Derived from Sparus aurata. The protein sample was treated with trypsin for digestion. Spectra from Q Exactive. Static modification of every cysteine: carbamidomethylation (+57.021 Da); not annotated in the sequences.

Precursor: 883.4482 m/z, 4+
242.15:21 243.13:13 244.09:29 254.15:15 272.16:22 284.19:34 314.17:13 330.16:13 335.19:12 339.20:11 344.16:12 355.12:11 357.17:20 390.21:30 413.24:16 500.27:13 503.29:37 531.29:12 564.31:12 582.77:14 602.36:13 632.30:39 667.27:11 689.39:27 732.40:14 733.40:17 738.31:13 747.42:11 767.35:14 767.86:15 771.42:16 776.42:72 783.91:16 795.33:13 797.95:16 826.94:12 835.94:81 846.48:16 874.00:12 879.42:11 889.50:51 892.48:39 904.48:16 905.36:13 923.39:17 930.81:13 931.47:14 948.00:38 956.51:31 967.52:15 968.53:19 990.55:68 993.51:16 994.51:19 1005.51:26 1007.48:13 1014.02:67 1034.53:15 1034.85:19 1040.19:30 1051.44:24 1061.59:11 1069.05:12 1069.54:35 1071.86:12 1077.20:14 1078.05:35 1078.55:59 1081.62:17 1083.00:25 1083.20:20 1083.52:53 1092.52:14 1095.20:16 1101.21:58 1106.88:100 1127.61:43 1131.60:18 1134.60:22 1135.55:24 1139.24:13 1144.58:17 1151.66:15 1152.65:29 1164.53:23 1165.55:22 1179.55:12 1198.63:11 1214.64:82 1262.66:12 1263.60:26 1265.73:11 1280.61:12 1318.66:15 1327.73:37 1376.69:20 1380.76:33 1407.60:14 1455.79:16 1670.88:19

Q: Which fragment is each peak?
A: 242.15 (QL internal), 244.09 (QD internal), 284.19 (b3), 314.17 (LAE internal), 344.16 (SQQ internal), 357.17 (LQD internal), 390.21 (y3), 413.24 (b4), 500.27 (b5), 503.29 (y4), 564.31 (y10++), 602.36 (y5), 632.30 (b11++), 689.39 (y6), 776.42 (y7), 783.91 (y14-NH3++), 826.94 (y15-H2O++), 835.94 (y15++), 879.42 (b8), 889.50 (y8), 892.48 (y16++), 948.00 (y17-NH3++), 956.51 (y17++), 990.55 (y9), 1005.51 (y18-NH3++), 1007.48 (b9), 1014.02 (y18++), 1040.19 (y27+++), 1069.05 (y19-H2O++), 1069.54 (y19-NH3++), 1078.05 (y19++), 1078.55 (y19++ isotope), 1083.20 (y28+++), 1083.52 (y28+++ isotope), 1106.88 (y29+++), 1127.61 (y10), 1134.60 (y20++), 1135.55 (b10), 1144.58 (y30+++), 1198.63 (y21++), 1214.64 (y11), 1262.66 (y22++), 1263.60 (b11), 1327.73 (y12), 1376.69 (b12), 1455.79 (y13), 1670.88 (y15)

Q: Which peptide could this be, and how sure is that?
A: VLAESQNHQQQLQDQLSQQLSHTLSSVLTNR
ID confidence: probable

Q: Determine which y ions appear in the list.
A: y3, y4, y5, y6, y7, y8, y9, y10, y11, y12, y13, y15, y16, y17, y18, y19, y20, y21, y22, y27, y28, y29 and y30.

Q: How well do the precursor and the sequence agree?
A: With a calculated m/z of 883.4541, the error comes to -6.7 ppm.

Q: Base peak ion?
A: Identity of m/z 1106.88: y29+++ - the last 29 residues (AESQNHQQQLQDQLSQQLSHTLSSVLTNR), charge 3+.